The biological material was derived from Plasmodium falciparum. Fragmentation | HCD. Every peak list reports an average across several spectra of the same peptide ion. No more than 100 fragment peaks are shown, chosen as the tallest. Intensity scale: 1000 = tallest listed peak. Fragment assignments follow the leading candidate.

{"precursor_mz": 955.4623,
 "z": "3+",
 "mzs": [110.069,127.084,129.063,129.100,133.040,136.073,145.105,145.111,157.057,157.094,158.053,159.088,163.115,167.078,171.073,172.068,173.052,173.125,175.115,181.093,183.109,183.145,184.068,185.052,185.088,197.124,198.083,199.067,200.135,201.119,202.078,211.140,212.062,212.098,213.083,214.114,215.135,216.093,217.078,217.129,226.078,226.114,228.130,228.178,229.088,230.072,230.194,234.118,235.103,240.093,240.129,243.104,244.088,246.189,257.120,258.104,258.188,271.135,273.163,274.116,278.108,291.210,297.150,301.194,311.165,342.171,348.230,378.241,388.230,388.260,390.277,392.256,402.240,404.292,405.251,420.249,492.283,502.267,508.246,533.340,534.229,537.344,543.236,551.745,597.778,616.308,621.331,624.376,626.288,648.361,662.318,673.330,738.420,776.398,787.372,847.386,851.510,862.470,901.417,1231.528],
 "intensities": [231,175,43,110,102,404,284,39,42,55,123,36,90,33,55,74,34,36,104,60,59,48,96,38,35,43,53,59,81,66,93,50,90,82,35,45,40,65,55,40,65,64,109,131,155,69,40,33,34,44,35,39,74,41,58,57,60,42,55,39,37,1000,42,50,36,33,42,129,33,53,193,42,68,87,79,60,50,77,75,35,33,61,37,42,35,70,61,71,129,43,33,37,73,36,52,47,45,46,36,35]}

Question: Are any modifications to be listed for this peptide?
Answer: Yes, this peptide has an iTRAQ 4-plex tag on the N-terminus, carbamidomethylation on C12 and an iTRAQ 4-plex tag on K23.

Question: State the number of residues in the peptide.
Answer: The peptide has 23 residues.

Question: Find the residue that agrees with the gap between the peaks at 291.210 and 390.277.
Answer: The two peaks differ by 99.067; this matches valine (V), residue mass 99.068.

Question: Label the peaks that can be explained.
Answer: 291.210: y(1), 390.277: y(2), 537.344: y(3), 624.376: y(4), 738.420: y(5), 851.510: y(6), 273.163: b(1), 502.267: b(3), 616.308: b(4), 673.330: b(5), 787.372: b(6), 901.417: b(7), 1231.528: b(10), 133.040: Imm-C(cam), 145.105: intact tag

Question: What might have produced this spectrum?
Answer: [iTRAQ4plex]-QTQNGNNNSEIC[Carbamidomethyl]STSSFLNSFVK[iTRAQ4plex]
P(correct): 99%

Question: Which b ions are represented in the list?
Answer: b1, b3, b4, b5, b6, b7 and b10.

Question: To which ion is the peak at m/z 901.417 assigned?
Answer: m/z 901.417 is b(7): the first 7 residues (QTQNGNN), charge 1+.

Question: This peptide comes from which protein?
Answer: Putative E3 ubiquitin-protein ligase protein PFF1365c (PFF1365c, C6KTB7), residues 5143 to 5165.